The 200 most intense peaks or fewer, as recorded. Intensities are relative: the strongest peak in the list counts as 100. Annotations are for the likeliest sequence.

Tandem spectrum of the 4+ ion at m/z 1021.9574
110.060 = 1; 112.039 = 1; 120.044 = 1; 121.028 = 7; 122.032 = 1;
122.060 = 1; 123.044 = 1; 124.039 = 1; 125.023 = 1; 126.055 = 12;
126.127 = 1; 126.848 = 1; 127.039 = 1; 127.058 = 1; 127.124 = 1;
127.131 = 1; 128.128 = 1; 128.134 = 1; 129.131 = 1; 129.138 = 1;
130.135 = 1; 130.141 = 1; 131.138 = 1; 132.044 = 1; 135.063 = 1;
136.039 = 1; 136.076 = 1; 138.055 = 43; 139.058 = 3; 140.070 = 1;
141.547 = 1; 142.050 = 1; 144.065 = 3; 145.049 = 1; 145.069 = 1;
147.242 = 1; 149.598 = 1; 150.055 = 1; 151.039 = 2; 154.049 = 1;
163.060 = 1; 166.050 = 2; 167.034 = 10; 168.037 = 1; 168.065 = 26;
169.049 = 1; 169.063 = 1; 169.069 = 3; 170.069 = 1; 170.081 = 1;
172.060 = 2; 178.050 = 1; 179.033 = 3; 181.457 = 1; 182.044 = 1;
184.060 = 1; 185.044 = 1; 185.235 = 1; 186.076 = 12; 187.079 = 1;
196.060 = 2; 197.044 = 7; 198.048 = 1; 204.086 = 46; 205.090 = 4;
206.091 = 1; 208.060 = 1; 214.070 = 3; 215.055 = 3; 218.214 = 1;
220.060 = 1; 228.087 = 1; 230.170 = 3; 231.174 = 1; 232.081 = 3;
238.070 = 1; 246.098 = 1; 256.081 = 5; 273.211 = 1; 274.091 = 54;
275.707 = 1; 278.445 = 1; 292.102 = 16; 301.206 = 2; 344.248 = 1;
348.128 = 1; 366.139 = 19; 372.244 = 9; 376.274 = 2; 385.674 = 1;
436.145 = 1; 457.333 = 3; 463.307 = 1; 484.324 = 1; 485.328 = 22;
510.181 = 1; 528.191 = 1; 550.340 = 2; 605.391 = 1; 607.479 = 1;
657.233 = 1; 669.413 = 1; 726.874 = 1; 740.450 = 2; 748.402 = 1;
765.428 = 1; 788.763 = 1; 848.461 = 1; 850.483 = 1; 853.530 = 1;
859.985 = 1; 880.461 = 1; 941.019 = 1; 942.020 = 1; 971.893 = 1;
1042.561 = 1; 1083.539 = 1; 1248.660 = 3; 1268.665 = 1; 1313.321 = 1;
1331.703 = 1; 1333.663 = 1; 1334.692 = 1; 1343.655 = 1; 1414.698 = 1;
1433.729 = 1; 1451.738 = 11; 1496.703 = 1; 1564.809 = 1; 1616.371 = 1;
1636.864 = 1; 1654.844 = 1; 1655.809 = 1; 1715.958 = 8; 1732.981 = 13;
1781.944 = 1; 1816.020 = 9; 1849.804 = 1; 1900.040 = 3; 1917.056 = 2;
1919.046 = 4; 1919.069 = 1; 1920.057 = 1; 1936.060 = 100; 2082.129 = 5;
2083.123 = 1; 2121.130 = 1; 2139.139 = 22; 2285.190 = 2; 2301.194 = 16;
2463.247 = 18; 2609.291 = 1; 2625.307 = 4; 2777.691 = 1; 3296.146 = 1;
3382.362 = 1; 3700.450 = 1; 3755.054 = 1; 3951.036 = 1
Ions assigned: y1 +K[TMT6plex] 376.274; y2 +S 463.307; y3 +S 550.340; y10 1248.660; b1 +[TMT6plex]-A 301.206; b2 +A 372.244; b3 +I 485.328; b6 +PSA 740.450; a2 344.248; a3 457.333; HexNAc fragment oxonium 138.055; HexNAc fragment oxonium 144.065; HexNAc-2H2O oxonium 168.065; HexNAc-H2O oxonium 186.076; HexNAc oxonium 204.086; NeuAc-H2O oxonium 274.091; NeuAc oxonium 292.102; HexHexNAc oxonium 366.139; Hex2HexNAc oxonium 528.191; HexHexNAcNeuAc oxonium 657.233; Y0 1732.981; Y1 1936.060; Y1+Fuc 2082.129; Y2 2139.139; Y2+Fuc 2285.190; Y3 2301.194; Y4 2463.247; Y5 2625.307; whole tag 230.170; tag reporter 126.127; tag reporter 127.124; tag reporter 127.131; tag reporter 128.128; tag reporter 128.134; tag reporter 129.131; tag reporter 129.138; tag reporter 130.135; tag reporter 130.141; tag reporter 131.138; HexNAc fragment oxonium 13C 139.058; HexNAc fragment oxonium 13C 145.069; HexNAc-2H2O oxonium 13C 169.069; HexNAc-H2O oxonium 13C 187.079; HexNAc oxonium 13C 205.090; HexNAc oxonium 13C2 206.091; whole tag 13C 231.174; Y1+Fuc 13C 2083.123
Proposed sequence: [TMT6plex]-AAIPSALDTN[Glycan:HexNAc4Hex5Fuc1NeuAc2]SSK[TMT6plex] with an M+1 precursor
How sure: 90%
Mods: a TMT 6/10/11-plex tag on the N-terminus, an N-glycan of composition HexNAc4Hex5Fuc1NeuAc2 on N10 and a TMT 6/10/11-plex tag on K13; Molecular formula: C159[13C]8H277N23[15N]2O90; Theoretical neutral mass: 4082.8076 Da; Share of listed intensity explained: 78%; Bonds covered: 7 of 12; Protein: Galectin-3-binding protein (LGALS3BP, Q08380); Location: 542-554; Protein's organism: Homo sapiens; Measured neutral mass: 4083.800 Da (M+1 peak)

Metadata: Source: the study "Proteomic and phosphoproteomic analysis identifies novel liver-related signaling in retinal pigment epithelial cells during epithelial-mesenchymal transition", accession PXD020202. Taxon: Homo sapiens. Peptides were generated by digestion with trypsin. The measurements were made on Q Exactive. These are deconvoluted peaks, so an ion of higher charge, the precursor included, can appear at its 1+ m/z.